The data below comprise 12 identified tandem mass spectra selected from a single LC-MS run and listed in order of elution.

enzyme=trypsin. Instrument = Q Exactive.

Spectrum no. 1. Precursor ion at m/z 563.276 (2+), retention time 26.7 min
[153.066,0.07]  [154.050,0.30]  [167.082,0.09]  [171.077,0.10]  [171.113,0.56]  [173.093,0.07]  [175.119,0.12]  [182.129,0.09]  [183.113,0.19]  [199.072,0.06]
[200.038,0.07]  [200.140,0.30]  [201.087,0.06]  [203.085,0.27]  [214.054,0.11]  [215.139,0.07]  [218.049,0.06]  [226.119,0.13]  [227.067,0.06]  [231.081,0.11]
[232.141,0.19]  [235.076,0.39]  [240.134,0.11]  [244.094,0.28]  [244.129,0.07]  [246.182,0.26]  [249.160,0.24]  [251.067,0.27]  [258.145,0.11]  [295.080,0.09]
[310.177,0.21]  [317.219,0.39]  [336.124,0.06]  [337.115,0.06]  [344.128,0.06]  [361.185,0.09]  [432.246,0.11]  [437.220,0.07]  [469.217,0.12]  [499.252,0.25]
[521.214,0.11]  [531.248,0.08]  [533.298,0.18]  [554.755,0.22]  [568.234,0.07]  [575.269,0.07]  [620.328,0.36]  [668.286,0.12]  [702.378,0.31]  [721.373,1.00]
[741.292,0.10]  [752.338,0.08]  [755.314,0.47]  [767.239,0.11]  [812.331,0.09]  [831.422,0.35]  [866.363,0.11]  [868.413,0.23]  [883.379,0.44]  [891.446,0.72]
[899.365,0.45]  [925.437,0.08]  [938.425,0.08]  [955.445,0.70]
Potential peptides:
* AVSM[Oxidation]TSTDGLK 0.99
Elemental formula: C45H80N12O19S
Matched intensity: 38%
Cleavages seen: 8 of 10
Precursor neutral mass: 1124.537 Da
Annotated peaks: 721.373 = y7 | 891.446 = y9-64 | 955.445 = y9 | 171.113 = b2 | 317.219 = y3 | 620.328 = y6 | 868.413 = y8 | 533.298 = y5 | 469.217 = y9-18(2+) | 432.246 = y4 | 240.134 = b3-18 | 866.363 = b9 | 258.145 = b3 | 938.425 = y9-17 | 336.124 = internal SM[Oxidation]T

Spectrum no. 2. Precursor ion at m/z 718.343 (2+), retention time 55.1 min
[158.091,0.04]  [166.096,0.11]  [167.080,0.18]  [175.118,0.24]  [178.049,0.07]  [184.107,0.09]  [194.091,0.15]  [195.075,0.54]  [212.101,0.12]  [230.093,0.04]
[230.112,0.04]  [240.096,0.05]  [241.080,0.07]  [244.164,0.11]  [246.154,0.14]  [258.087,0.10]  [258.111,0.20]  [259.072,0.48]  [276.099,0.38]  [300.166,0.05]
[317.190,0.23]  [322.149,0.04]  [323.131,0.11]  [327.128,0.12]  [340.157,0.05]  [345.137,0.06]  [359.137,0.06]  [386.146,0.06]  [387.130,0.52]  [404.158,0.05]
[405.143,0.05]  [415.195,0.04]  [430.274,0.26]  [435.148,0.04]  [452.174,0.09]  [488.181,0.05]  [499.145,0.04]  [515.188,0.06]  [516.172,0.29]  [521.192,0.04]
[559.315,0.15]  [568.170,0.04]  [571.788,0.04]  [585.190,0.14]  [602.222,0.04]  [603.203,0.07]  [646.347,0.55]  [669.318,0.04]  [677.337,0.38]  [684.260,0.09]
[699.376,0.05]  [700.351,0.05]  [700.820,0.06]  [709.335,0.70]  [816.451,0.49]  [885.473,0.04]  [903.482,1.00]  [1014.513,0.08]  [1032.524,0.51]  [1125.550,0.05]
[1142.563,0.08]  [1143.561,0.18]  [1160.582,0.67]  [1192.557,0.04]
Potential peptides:
* QM[Oxidation]QESVASELAAR 0.99
Elemental formula: C57H98N18O23S
Matched intensity: 73%
Cleavages seen: 10 of 12
Precursor neutral mass: 1434.671 Da
Annotated peaks: 903.482 = y9 | 709.335 = precursor-18(2+) | 1160.582 = y11 | 646.347 = y6 | 387.130 = b3-17 | 1032.524 = y10 | 816.451 = y8 | 259.072 = b2-17 | 276.099 = b2 | 516.172 = b4-17 | 430.274 = y4 | 175.118 = y1 | 317.190 = y3 | 1143.561 = y11-17 | 559.315 = y5 | 246.154 = y2 | 212.101 = b2-64 | 327.128 = internal QES-18 | 258.087 = b2-18 | 1014.513 = y10-18 | 1142.563 = y11-18 | 603.203 = b5-17 | 386.146 = b3-18 | 515.188 = b4-18 | 345.137 = internal QES | 340.157 = b3-64 | 300.166 = y3-17 | 405.143 = internal M[Oxidation]QE | 700.351 = y7-17 | 699.376 = y7-18 | 404.158 = b3 | 158.091 = y1-17 | 885.473 = y9-18 | 571.788 = y11-18(2+) | 602.222 = b5-18

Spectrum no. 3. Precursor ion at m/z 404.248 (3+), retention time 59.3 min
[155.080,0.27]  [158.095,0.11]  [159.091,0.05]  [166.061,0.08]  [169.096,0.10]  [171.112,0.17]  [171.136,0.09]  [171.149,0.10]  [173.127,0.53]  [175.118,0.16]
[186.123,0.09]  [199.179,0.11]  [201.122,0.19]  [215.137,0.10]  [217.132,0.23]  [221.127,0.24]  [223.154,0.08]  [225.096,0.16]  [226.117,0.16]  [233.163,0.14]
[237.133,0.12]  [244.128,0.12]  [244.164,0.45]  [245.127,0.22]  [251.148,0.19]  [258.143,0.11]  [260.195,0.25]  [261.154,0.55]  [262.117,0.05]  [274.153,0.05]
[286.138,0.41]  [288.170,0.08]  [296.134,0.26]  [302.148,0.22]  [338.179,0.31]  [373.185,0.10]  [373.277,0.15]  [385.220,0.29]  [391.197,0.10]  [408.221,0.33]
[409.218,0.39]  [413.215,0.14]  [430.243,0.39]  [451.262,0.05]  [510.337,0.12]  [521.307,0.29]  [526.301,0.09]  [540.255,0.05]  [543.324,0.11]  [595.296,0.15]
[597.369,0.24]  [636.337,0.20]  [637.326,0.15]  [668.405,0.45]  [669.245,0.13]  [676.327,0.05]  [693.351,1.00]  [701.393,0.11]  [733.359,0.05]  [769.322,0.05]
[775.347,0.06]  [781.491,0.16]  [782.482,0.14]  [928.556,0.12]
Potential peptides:
* EKSRLSHLIK 0.90
Elemental formula: C53H95N17O15
Matched intensity: 8%
Cleavages seen: 5 of 9
Precursor neutral mass: 1209.722 Da
Annotated peaks: 260.195 = y2 | 597.369 = y5 | 373.277 = y3 | 510.337 = y4 | 258.143 = b2 | 701.393 = b6

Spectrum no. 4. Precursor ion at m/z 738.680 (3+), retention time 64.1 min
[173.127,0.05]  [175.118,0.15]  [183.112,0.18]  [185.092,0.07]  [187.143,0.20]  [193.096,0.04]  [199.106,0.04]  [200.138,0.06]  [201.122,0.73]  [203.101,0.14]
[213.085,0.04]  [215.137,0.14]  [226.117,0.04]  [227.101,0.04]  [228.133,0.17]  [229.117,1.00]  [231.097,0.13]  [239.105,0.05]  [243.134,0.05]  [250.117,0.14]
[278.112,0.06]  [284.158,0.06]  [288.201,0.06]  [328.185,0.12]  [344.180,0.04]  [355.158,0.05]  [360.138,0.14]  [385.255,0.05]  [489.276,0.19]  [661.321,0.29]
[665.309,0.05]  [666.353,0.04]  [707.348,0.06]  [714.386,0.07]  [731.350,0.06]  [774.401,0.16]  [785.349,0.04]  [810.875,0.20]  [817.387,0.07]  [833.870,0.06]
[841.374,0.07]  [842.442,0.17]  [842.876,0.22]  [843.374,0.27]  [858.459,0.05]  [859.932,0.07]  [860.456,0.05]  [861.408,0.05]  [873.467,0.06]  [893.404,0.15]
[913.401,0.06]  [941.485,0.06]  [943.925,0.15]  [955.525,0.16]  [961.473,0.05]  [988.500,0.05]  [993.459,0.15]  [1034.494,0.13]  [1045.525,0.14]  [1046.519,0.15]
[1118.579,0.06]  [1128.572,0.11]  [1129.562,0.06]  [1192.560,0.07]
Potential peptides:
* VEVMTPEDHMGDVIGDLNSR 0.90
Elemental formula: C91H148N26O34S2
Matched intensity: 44%
Cleavages seen: 9 of 19
Precursor neutral mass: 2213.018 Da
Annotated peaks: 229.117 = b2 | 201.122 = a2 | 661.321 = y6 | 489.276 = y4 | 228.133 = internal LN | 774.401 = y7 | 993.459 = y18(2+) | 943.925 = y17(2+) | 175.118 = y1 | 1045.525 = y10 | 328.185 = b3 | 200.138 = internal LN-28 | 873.467 = y8 | 988.500 = y9 | 199.106 = internal TP | 227.101 = internal PE

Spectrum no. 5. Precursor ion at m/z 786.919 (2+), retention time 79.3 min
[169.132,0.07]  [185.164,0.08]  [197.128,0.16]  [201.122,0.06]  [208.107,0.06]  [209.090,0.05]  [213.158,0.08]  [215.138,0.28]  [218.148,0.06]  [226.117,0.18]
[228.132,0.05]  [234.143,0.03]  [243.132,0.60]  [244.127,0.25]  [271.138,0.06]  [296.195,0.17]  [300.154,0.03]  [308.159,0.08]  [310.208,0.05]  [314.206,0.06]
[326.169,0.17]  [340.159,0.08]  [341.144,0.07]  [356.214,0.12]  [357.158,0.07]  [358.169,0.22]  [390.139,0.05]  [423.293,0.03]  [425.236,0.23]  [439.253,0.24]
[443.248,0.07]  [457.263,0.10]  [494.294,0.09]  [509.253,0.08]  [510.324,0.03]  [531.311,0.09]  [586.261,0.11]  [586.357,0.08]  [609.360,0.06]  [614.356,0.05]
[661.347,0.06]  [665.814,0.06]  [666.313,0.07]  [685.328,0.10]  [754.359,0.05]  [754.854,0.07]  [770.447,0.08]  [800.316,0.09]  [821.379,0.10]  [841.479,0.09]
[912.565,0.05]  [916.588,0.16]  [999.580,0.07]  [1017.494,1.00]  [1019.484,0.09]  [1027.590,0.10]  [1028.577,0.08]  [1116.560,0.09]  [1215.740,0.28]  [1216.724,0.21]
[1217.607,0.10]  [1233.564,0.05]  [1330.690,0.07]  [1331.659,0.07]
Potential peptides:
* IELTVPVC[Carbamidomethyl]TQVGEK 0.90
Elemental formula: C68H117N17O23S
Matched intensity: 45%
Cleavages seen: 6 of 13
Precursor neutral mass: 1571.823 Da
Annotated peaks: 1017.494 = y9 | 243.132 = b2 | 215.138 = a2 | 439.253 = b4-18 | 296.195 = internal VPV | 356.214 = b3 | 586.261 = internal PVC[Carbamidomethyl]TQ | 685.328 = internal PVC[Carbamidomethyl]TQV | 1217.607 = y11 | 821.379 = y7 | 457.263 = b4 | 1116.560 = y10 | 509.253 = y9(2+) | 1330.690 = y12 | 443.248 = internal ELTV | 357.158 = internal PVC[Carbamidomethyl] | 661.347 = y6 | 314.206 = internal LTV | 390.139 = internal C[Carbamidomethyl]TQ

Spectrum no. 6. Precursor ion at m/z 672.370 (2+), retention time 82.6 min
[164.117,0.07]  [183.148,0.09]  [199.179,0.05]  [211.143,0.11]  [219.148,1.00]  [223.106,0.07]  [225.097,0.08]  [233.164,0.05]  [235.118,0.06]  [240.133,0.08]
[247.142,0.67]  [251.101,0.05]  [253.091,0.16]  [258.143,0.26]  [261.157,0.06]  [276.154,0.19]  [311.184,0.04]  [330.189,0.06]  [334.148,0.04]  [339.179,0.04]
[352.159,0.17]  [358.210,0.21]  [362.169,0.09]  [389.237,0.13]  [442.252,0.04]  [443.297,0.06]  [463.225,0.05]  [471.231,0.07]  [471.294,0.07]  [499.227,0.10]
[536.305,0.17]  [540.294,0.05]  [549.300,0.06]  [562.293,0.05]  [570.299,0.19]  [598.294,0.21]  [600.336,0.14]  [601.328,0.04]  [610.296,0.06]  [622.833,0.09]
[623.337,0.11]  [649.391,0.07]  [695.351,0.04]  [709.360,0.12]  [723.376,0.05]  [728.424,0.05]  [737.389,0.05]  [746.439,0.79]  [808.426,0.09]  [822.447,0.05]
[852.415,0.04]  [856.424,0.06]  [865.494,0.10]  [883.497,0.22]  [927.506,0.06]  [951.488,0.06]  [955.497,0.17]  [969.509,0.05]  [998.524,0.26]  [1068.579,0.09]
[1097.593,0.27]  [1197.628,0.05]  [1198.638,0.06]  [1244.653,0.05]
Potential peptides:
* VFVDHPLFLEK 0.99
Elemental formula: C66H98N14O16
Matched intensity: 85%
Cleavages seen: 10 of 10
Precursor neutral mass: 1342.725 Da
Annotated peaks: 219.148 = a2 | 746.439 = y6 | 247.142 = b2 | 1097.593 = y9 | 998.524 = y8 | 258.143 = y2-18 | 883.497 = y7 | 358.210 = internal PLF | 598.294 = b5 | 570.299 = a5 | 276.154 = y2 | 352.159 = internal VDH | 536.305 = y4 | 955.497 = b8 | 253.091 = internal DH | 600.336 = internal PLFLE | 389.237 = y3 | 211.143 = internal PL | 623.337 = y10(2+) isotope | 865.494 = y7-18 | 499.227 = internal FVDH | 622.833 = y10(2+) | 183.148 = internal PL-28 | 1068.579 = b9 | 362.169 = internal FVD | 808.426 = b7 | 225.097 = internal DH-28 | 649.391 = y5 | 471.294 = internal PLFL | 1198.638 = b10 isotope | 261.157 = internal LF | 927.506 = a8 | 235.118 = internal HP | 549.300 = y9(2+) | 463.225 = internal DHPL | 1244.653 = y10 | 233.164 = internal LF-28 | 1197.628 = b10 | 728.424 = y6-18 | 540.294 = y9-18(2+) | 695.351 = b6 | 442.252 = y7(2+)

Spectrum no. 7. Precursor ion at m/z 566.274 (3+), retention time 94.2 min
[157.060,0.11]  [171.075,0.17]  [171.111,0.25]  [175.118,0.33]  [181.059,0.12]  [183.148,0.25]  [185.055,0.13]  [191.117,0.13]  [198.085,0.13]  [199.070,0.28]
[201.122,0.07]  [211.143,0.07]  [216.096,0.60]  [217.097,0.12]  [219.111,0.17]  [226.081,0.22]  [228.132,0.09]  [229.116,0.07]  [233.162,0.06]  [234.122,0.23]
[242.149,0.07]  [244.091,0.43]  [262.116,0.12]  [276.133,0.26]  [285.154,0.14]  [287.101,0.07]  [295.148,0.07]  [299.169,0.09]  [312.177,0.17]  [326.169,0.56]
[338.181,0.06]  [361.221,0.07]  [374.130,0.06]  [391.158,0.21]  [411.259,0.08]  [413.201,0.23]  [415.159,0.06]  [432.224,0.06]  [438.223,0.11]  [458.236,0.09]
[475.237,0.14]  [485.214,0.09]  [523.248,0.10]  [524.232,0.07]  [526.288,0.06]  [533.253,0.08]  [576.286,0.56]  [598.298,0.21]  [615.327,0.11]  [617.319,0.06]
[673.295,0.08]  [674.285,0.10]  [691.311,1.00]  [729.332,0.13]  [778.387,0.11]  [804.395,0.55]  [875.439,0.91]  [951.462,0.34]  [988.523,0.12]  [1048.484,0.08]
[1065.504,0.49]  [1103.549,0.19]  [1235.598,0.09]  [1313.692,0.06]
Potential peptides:
* NEFAGINFIDTYHR 0.99
Elemental formula: C77H109N21O23
Matched intensity: 59%
Cleavages seen: 11 of 13
Precursor neutral mass: 1695.800 Da
Annotated peaks: 691.311 = y5 | 216.096 = a2 | 576.286 = y4 | 804.395 = y6 | 1065.504 = y8 | 244.091 = b2 | 951.462 = y7 | 175.118 = y1 | 276.133 = internal FAG | 171.111 = internal GI | 234.122 = internal NF-28 | 226.081 = b2-18 | 391.158 = b3 | 312.177 = y2 | 219.111 = internal FA | 285.154 = internal GIN | 475.237 = y3 | 191.117 = internal FA-28 | 262.116 = internal NF | 674.285 = y5-17 | 1235.598 = y10 | 228.132 = internal IN | 1048.484 = y8-17 | 673.295 = y5-18 | 533.253 = y8(2+) | 229.116 = internal ID | 242.149 = internal AGI | 201.122 = internal ID-28 | 295.148 = y2-17 | 374.130 = b3-17 | 432.224 = internal GINF

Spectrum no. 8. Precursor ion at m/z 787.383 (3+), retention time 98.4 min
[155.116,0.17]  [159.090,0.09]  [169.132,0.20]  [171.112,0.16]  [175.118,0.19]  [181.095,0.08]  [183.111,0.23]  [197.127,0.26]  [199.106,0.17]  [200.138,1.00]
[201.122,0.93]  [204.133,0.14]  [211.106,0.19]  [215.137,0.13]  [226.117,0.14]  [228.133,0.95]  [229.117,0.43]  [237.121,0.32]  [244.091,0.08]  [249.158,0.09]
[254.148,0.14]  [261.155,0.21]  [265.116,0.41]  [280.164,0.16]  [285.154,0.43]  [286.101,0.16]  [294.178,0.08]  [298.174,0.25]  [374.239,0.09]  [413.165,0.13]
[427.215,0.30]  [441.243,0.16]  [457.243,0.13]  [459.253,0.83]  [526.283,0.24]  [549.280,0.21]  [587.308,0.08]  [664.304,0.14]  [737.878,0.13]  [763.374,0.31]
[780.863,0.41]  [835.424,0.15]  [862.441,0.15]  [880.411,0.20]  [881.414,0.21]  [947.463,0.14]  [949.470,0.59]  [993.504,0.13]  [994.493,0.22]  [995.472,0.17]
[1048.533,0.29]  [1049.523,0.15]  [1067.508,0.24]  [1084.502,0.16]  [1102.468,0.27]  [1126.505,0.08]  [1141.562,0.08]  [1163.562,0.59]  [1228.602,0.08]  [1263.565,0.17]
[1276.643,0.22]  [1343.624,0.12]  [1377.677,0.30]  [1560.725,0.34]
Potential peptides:
* NLGLDTSVPSLHMC[Carbamidomethyl]FTGAPGTGK 0.90
Elemental formula: C101H162N28O33S2
Matched intensity: 33%
Cleavages seen: 10 of 22
Precursor neutral mass: 2359.127 Da
Annotated peaks: 200.138 = a2 | 228.133 = b2 | 459.253 = y5 | 285.154 = b3 | 780.863 = y15(2+) | 1560.725 = y15 | 211.106 = b2-17 | 1263.565 = y12 | 995.472 = y10 | 441.243 = y5-18 | 835.424 = y9 | 204.133 = y2 | 226.117 = internal GAP | 587.308 = y7 | 1126.505 = y11
Likely interfering peptide: VPTIDVSVVDLTC[Carbamidomethyl]R (2+, m/z 787.42): 175.118 = y1 | 197.127 = b2 | 298.174 = b3 | 526.283 = b5 | 549.280 = y4 | 664.304 = y5 | 763.374 = y6 | 862.441 = y7 | 949.470 = y8 | 1163.562 = y10 | 1276.643 = y11

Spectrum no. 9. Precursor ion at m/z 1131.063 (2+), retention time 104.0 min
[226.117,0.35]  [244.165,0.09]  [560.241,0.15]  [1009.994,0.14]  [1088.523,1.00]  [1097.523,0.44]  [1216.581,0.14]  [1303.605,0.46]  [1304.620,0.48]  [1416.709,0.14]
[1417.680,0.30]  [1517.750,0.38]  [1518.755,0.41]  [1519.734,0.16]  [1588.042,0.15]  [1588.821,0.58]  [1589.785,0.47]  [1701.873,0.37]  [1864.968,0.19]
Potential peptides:
* GGGPQYLATLSQPAGSVQGWMR 0.90
Elemental formula: C99H153N29O30S
Matched intensity: 73%
Cleavages seen: 8 of 21
Precursor neutral mass: 2260.111 Da
Annotated peaks: 1088.523 = y10 | 1588.821 = y15 | 1304.620 = y12 isotope | 1303.605 = y12 | 1518.755 = y14 isotope | 1517.750 = y14 | 1701.873 = y16 | 226.117 = internal PQ | 1864.968 = y17 | 560.241 = b6 | 1216.581 = y11 | 1416.709 = y13

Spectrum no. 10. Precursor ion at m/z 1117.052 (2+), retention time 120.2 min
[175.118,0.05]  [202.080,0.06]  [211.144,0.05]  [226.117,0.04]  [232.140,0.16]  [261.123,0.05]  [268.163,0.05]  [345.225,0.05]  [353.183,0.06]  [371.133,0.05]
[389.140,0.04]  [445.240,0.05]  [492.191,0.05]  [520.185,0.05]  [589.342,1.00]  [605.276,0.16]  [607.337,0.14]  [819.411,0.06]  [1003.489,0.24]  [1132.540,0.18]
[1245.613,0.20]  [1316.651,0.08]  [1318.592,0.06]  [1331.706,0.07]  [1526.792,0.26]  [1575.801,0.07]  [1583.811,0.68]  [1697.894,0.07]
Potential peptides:
* FGMSNIGPLALEGQGGDPFLGR 0.90
Elemental formula: C99H153N27O30S
Matched intensity: 76%
Cleavages seen: 10 of 21
Precursor neutral mass: 2232.089 Da
Annotated peaks: 589.342 = y5 | 1583.811 = y16 | 1526.792 = y15 | 1003.489 = y10 | 1245.613 = y12 | 1132.540 = y11 | 232.140 = y2 | 1316.651 = y13 | 202.080 = internal SN | 520.185 = b5-17 | 345.225 = y3 | 268.163 = internal IGP | 211.144 = internal PL | 175.118 = y1

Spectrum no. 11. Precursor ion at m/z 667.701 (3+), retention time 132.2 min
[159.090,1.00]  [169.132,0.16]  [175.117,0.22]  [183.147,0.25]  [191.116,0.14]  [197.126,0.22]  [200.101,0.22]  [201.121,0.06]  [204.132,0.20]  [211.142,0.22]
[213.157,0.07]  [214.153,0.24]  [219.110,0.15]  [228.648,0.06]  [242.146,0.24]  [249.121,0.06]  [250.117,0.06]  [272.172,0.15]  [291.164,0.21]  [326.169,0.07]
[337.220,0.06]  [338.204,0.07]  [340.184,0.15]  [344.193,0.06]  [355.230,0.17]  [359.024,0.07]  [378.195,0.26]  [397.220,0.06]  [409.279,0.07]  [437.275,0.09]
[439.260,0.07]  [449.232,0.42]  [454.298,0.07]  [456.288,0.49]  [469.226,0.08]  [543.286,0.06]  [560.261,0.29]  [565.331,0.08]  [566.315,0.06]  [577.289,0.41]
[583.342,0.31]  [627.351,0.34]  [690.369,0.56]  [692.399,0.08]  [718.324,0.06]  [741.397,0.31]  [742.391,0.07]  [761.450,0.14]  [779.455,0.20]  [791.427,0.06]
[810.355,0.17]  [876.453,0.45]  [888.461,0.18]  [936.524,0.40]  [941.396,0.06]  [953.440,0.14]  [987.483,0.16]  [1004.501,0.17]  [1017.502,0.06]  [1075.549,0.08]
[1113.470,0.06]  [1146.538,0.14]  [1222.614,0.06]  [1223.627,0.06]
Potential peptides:
* QILVEPVFAQWIQASSGK 0.99
Elemental formula: C93H145N23O26
Matched intensity: 63%
Cleavages seen: 14 of 17
Precursor neutral mass: 2000.081 Da
Annotated peaks: 159.090 = immonium W | 690.369 = y7 | 876.453 = y8 | 449.232 = y5 | 577.289 = y6 | 583.342 = b5 | 560.261 = y6-17 | 378.195 = y4 | 214.153 = a2 | 242.146 = b2 | 197.126 = internal PV | 200.101 = internal AQ | 291.164 = y3 | 779.455 = b7 | 204.132 = y2 | 355.230 = b3 | 1004.501 = y9 | 169.132 = internal PV-28 | 987.483 = y9-17 | 219.110 = internal FA | 191.116 = internal FA-28 | 761.450 = b7-18 | 437.275 = b4-17 | 1075.549 = y10 | 565.331 = b5-18 | 454.298 = b4 | 326.169 = internal VEP | 338.204 = b3-17 | 213.157 = internal LV | 1223.627 = y11 isotope | 1222.614 = y11 | 543.286 = internal PVFAQ | 337.220 = b3-18 | 566.315 = b5-17 | 344.193 = internal PVF

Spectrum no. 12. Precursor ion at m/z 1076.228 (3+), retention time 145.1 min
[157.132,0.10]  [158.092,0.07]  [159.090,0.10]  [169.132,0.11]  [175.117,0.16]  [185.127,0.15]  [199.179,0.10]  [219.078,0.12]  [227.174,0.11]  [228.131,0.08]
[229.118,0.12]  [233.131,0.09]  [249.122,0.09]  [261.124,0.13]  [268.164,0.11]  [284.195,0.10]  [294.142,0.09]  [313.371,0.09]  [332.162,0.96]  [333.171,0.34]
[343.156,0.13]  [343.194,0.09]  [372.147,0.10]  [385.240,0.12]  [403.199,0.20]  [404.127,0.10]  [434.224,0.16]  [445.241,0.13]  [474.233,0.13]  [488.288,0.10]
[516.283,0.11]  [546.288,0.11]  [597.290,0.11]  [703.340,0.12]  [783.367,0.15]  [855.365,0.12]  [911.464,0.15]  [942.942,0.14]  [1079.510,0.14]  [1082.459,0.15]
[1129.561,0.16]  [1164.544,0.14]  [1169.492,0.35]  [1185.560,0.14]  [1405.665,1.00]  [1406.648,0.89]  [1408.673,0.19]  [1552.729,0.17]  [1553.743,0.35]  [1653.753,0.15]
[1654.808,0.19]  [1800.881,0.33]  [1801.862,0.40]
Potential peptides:
* IAM[Oxidation]LAATGLIVQDLFTFPFYSKWYTGEK 0.90
Elemental formula: C155H228N32O41S
Matched intensity: 47%
Cleavages seen: 12 of 27
Precursor neutral mass: 3225.662 Da
Annotated peaks: 1405.665 = y11 | 332.162 = b3 | 333.171 = y3 | 1800.881 = y14 | 403.199 = internal AM[Oxidation]LA | 1552.729 = y12 | 434.224 = y4 | 783.367 = y6 | 185.127 = b2 | 911.464 = y7 | 445.241 = b4 | 385.240 = internal TGLI | 703.340 = y11(2+) | 516.283 = b5 | 268.164 = b3-64 | 597.290 = y5 | 488.288 = a5 | 284.195 = internal GLI | 159.090 = immonium W | 157.132 = a2 | 343.194 = internal ATGL